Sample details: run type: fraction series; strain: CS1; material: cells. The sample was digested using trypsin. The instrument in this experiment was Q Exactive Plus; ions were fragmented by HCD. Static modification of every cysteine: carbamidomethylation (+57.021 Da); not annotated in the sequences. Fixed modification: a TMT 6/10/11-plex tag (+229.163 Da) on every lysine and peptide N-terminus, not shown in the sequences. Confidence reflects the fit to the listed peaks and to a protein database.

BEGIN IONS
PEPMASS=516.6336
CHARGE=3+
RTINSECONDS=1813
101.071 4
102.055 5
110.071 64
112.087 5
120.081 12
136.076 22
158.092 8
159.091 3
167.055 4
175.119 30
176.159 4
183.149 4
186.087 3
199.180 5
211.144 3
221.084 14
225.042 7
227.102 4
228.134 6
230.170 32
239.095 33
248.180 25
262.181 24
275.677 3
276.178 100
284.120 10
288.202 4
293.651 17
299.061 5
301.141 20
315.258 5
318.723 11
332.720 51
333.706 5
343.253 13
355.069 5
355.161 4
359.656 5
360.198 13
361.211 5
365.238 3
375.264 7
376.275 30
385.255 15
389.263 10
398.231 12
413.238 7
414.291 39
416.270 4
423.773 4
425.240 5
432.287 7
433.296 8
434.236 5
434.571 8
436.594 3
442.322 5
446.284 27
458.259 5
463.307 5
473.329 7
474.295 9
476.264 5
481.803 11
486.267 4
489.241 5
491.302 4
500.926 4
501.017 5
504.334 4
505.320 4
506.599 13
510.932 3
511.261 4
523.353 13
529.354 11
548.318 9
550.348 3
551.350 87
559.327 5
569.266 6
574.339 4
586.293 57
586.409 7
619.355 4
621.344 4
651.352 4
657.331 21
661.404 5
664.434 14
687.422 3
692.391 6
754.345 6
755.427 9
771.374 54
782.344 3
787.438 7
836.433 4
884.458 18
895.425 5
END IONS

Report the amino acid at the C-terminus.
R, arginine.

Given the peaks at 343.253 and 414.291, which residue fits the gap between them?
The match is alanine (A): gap 71.038, residue mass 71.037.

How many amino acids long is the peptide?
It contains 12 residues.

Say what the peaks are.
175.12 y1+ +R, 360.20 y3+ +QG, 489.24 y4+ +E, 586.29 y5+ +P, 293.65 y5++, 657.33 y6+ +A, 771.37 y7+ +N, 884.46 y8+ +L, 343.25 b1+ +L, 414.29 b2+ +A, 551.35 b3+ +H, 276.18 b3++, 664.43 b4+ +L, 332.72 b4++, 389.26 b5++ +L, 446.28 b6++ +N, 481.80 b7++ +A, 158.09 y1-NH3+, 569.27 y5-NH3+, 754.35 y7-NH3+, 315.26 a1+, 523.35 a3+, 186.09 int(NA), 227.10 int(PE), 228.13 int(LN), 355.16 int(PEQ), 101.07 Imm-Q, 102.06 Imm-E, 110.07 Imm-H, 112.09 Imm-R-NH3, 230.17 whole tag

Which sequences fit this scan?
LAHLLNAPEQGR
Probability correct: 0.99
Competing matches: n/a